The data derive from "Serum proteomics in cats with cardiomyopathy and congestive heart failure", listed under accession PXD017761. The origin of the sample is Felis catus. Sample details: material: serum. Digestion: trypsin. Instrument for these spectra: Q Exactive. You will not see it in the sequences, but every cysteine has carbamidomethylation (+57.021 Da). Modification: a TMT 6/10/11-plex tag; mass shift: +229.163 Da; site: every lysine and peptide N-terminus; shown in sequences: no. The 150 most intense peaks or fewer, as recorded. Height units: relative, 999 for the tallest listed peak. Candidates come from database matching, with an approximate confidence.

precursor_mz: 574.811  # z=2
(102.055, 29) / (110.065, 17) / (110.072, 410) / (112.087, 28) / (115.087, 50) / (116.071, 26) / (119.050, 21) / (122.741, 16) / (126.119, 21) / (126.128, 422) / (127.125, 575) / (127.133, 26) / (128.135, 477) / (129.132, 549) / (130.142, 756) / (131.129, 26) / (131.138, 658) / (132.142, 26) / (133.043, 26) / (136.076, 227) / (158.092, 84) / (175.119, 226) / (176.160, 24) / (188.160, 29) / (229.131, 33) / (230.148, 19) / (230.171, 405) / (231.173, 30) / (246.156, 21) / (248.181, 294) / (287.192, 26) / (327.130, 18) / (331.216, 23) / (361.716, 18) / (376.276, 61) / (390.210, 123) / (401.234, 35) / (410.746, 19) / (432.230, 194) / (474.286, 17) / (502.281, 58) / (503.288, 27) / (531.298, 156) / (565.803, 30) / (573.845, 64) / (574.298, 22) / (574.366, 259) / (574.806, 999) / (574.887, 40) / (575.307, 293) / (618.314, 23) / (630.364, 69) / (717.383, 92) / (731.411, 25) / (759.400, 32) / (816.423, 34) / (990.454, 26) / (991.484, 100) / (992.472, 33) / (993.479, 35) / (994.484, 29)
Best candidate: SDVVEGSAR [0.99]
PTMs: only the fixed ones
Chemical formula: C44[13C]4H82N13[15N]O18
Intensity explained: 75%
Backbone bonds with an ion: 7 of 8
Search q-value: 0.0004
Observed mass: 1147.607 Da
Peptide ends: one end was not made by the enzyme
Order taken from the database: S1-D2
Peak annotations:
102.055,imm(E)
112.087,imm(R-NH3)
126.119,tag reporter
126.128,tag reporter
127.125,tag reporter
127.133,tag reporter
128.135,tag reporter
129.132,tag reporter
130.142,tag reporter
131.138,tag reporter
132.142,tag reporter 13C
158.092,y1-NH3
175.119,y1
229.131,y2-NH3
230.171,cleaved tag
231.173,cleaved tag 13C
246.156,y2
390.210,y4
432.230,b2
531.298,b3
565.803,p-H2O++
574.806,p++
575.307,p++ 13C
618.314,y6
630.364,b4
717.383,y7
731.411,a5
759.400,b5
816.423,b6